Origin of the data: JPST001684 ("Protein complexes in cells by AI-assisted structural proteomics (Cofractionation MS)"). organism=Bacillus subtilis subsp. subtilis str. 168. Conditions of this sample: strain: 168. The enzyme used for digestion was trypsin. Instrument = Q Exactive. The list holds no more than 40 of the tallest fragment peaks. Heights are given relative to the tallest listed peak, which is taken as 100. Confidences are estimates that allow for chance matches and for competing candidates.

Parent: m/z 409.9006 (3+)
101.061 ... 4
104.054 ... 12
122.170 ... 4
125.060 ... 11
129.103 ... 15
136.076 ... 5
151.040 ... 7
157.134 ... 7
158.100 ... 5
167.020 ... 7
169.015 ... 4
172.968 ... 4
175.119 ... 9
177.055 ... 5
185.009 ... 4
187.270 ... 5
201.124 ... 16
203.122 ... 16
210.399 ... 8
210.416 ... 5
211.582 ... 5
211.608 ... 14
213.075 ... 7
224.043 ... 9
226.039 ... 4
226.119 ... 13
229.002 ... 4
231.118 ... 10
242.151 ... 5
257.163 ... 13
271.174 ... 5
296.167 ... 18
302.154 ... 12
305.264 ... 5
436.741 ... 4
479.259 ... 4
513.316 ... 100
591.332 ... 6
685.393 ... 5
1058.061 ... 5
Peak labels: 175.12 = y1; 513.32 = y4; 257.16 = y4^2; 685.39 = y6; 231.12 = b2; 302.15 = b3; 271.17 = y2-17; 203.12 = a2; 226.12 = PQ internal; 242.15 = LQ internal; 104.05 = imm. M
Candidate: MVALQTAPQIR, 0.99
Error: -0.5 ppm
Bonds covered: 5 of 10
From protein: Uncharacterized protein YceH (yceH, O34833)
Position in protein: 224-234
Taxon: Bacillus subtilis
Measured neutral mass: 1226.680 Da
Order not fixed by the main ion series: M1-V2, L4-Q5, T6-A7, P8-I10